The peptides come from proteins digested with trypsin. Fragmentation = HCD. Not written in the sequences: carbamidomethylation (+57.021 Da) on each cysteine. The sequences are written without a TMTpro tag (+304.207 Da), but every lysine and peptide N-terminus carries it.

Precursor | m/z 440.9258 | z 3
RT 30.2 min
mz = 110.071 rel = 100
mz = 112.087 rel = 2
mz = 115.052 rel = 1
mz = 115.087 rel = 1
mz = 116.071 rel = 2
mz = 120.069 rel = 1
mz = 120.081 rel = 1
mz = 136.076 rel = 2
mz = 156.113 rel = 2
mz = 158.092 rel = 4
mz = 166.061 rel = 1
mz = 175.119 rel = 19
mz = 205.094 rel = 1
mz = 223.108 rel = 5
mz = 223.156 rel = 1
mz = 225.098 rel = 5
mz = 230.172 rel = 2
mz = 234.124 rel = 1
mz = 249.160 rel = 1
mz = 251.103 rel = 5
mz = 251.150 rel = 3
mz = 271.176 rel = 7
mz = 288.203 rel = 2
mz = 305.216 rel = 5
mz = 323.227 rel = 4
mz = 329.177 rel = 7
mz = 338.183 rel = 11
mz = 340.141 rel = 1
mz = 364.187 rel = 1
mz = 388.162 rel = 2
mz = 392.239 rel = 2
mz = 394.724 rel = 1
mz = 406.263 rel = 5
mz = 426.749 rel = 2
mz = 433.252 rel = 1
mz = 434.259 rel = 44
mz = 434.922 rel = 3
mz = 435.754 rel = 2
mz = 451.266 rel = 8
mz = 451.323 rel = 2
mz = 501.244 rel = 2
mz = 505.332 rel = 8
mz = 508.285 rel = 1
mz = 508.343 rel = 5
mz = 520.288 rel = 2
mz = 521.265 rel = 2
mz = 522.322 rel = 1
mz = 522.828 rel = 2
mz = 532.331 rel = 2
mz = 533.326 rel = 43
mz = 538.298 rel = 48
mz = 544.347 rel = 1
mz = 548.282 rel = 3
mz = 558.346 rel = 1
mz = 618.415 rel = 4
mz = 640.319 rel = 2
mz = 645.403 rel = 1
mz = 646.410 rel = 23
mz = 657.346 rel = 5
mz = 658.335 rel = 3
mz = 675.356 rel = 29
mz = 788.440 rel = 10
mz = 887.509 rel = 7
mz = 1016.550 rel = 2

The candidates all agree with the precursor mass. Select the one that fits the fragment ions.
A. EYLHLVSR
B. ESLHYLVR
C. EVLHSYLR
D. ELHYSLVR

C fits best. Count of matched b and y ions: 3 for A, 3 for B, 14 for C and 3 for D.

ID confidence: 0.99
Peak identities: y1 at 175.119 | y2 at 288.203 | y3 at 451.266 | y4 at 538.298 | y5 at 675.356 | y5(2+) at 338.183 | y6 at 788.440 | y6(2+) at 394.724 | y7 at 887.509 | b1 at 434.259 | b2 at 533.326 | b3 at 646.410 | b4(2+) at 392.239 | b5(2+) at 435.754 | y1-17 at 158.092 | y2-17 at 271.176 | y4-18 at 520.288 | y5-18 at 657.346 | y5-17 at 658.335 | y5-18(2+) at 329.177 | b5-18(2+) at 426.749 | b6-18(2+) at 508.285 | a1 at 406.263 | a2 at 505.332 | a3 at 618.415 | precursor-18(3+) at 434.922 | internal-SY-28 at 223.108 | internal-LH-28 at 223.156 | internal-HS at 225.098 | internal-SY at 251.103 | internal-LH at 251.150 | internal-SYL at 364.187 | internal-HSY at 388.162 | internal-LHSY at 501.244 | Imm-H at 110.071 | Imm-R-17 at 112.087 | Imm-Y at 136.076 | cleaved tag at 305.216